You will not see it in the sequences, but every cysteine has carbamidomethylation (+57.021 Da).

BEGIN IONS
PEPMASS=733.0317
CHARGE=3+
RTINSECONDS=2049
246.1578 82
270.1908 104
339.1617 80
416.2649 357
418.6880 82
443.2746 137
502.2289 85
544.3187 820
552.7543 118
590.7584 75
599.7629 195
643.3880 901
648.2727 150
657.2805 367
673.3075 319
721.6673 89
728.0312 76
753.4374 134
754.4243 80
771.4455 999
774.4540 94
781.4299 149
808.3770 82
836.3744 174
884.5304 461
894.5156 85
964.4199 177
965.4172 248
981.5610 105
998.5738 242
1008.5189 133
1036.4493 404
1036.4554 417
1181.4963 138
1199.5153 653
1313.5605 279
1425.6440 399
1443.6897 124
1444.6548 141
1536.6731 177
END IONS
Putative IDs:
1. LRENCYEAYNIQVQGLAR | 0.99
Mods: only the fixed ones | Chemical formula: C94H149N29O30S | Calculated monoisotopic mass: 2196.0746 Da | Bond coverage: 12 of 17 | Protein: Glutamine-dependent NAD(+) synthetase (nadE, A0A0H3CE54) | Residues: 339-356 | Precursor neutral mass: 2196.073 Da | Order not shown by the fragments: L1-R2, E3-C5, G15-L16, A17-R18
Annotated peaks:
mz,ion
771.4455,y7
643.3880,y6
544.3187,y5
1199.5153,b9
884.5304,y8
1036.4493,b8
657.2805,b10++
416.2649,y4
673.3075,b5
1313.5605,b10
965.4172,b7
998.5738,y9
1536.6731,b12-H2O
836.3744,b6
648.2727,b10-H2O++
1181.4963,b9-H2O
270.1908,b2
418.6880,b6++
808.3770,a6
246.1578,y2
754.4243,y7-NH3

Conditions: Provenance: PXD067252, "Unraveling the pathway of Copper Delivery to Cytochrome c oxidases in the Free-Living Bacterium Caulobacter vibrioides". Sample origin: Caulobacter vibrioides NA1000. Digest: trypsin. Analysis was carried out on timsTOF Pro.